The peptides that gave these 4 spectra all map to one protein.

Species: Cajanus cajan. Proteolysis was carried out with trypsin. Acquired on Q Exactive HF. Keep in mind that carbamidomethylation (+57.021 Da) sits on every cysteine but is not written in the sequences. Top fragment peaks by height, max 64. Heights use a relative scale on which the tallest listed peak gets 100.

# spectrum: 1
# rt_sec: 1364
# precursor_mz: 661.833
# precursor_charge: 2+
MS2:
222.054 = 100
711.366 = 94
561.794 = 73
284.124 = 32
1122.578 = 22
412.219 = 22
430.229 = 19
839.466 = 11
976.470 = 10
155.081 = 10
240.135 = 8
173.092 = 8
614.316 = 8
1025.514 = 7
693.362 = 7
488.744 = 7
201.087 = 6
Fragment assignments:
430.229 → y4
614.316 → y6
711.366 → y7
839.466 → y8
1122.578 → y11
561.794 → y11++
201.087 → b2
412.219 → y4-H2O
693.362 → y7-H2O
173.092 → a2
155.081 → int PG
284.124 → int EPG
Potential peptides: {"AEPGEKPPSPGEK": "99%"}

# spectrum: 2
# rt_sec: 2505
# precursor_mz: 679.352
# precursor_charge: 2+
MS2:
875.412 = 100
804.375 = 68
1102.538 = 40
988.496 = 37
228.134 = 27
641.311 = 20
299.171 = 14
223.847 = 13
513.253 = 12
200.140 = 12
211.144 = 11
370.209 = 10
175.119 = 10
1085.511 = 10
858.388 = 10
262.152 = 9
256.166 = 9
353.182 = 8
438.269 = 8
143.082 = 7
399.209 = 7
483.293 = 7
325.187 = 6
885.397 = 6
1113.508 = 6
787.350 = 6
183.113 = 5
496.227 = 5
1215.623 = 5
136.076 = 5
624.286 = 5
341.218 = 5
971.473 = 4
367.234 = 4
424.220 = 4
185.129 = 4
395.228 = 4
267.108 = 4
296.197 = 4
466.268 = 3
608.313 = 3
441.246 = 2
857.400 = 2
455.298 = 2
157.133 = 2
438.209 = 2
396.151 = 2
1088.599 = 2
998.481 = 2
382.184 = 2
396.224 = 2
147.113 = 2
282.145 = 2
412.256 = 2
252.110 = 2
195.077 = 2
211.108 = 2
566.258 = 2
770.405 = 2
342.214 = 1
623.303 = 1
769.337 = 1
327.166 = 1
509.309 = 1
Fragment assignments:
175.119 → y1
262.152 → y2
399.209 → y3
513.253 → y4
641.311 → y5
804.375 → y6
875.412 → y7
438.209 → y7++
988.496 → y8
1102.538 → y9
1215.623 → y10
608.313 → y10++
143.082 → b2
256.166 → b3
370.209 → b4
483.293 → b5
382.184 → y3-NH3
496.227 → y4-NH3
623.303 → y5-H2O
624.286 → y5-NH3
787.350 → y6-NH3
857.400 → y7-H2O
858.388 → y7-NH3
971.473 → y8-NH3
1085.511 → y9-NH3
353.182 → b4-NH3
466.268 → b5-NH3
342.214 → a4
455.298 → a5
157.133 → int AL-CO
185.129 → int AL
200.140 → int LN-CO
228.134 → int LN
252.110 → int NH
299.171 → int ALN
341.218 → int LNL
412.256 → int ALNL
136.076 → imm Y
Potential peptides: {"AALNLAYQNHSR": "99%"}

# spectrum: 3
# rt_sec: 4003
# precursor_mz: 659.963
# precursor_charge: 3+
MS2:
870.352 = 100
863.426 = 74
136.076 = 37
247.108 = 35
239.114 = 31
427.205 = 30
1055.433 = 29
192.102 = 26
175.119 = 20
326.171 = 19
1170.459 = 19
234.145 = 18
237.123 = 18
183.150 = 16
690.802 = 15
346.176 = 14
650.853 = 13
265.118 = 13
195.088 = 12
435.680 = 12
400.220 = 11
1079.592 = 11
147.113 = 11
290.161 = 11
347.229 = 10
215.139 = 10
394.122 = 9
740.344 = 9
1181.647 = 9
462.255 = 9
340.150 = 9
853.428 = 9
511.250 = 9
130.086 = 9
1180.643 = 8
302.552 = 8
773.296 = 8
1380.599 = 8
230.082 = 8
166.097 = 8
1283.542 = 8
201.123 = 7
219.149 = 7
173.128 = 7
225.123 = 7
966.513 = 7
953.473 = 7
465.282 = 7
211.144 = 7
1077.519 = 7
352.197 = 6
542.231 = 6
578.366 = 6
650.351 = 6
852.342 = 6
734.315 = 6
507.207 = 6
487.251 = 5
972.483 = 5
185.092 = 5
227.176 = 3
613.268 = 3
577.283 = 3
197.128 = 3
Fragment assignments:
175.119 → y1
427.205 → y3
542.231 → y4
613.268 → y5
773.296 → y6
870.352 → y7
435.680 → y7++
1055.433 → y9
1170.459 → y10
1283.542 → y11
1380.599 → y12
690.802 → y12++
734.315 → y13++
265.118 → b2
511.250 → b4
852.342 → y7-H2O
247.108 → b2-H2O
346.176 → b3-H2O
237.123 → a2
173.128 → int TV-CO
183.150 → int PL-CO
185.092 → int SP
201.123 → int TV
211.144 → int PL
326.171 → int PLD
136.076 → imm Y
Potential peptides: {"YTVFSPLDGQPCADHDR": "99%"}

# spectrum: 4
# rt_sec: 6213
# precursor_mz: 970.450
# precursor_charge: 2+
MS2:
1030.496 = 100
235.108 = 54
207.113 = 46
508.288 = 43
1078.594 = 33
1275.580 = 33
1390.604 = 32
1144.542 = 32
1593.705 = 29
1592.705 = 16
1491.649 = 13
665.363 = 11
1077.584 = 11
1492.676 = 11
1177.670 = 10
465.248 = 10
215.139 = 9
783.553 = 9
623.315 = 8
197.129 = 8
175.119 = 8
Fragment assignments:
175.119 → y1
508.288 → y4
623.315 → y5
1030.496 → y8
1144.542 → y9
1275.580 → y10
1390.604 → y11
1491.649 → y12
1592.705 → y13
235.108 → b2
207.113 → a2
197.129 → int IT-H2O
215.139 → int IT
1593.705 → y13 M+1
Potential peptides: {"SFITTDMNPYFDSFVR": "99%"}

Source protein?
leucine--tRNA ligase (KK1_013476, A0A151TJE3).

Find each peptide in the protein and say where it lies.
AEPGEKPPSPGEK (34-46), SFITTDMNPYFDSFVR (166-181), YTVFSPLDGQPCADHDR (199-215), AALNLAYQNHSR (241-252).

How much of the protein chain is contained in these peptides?
A total of 58 of 850 residues (7%).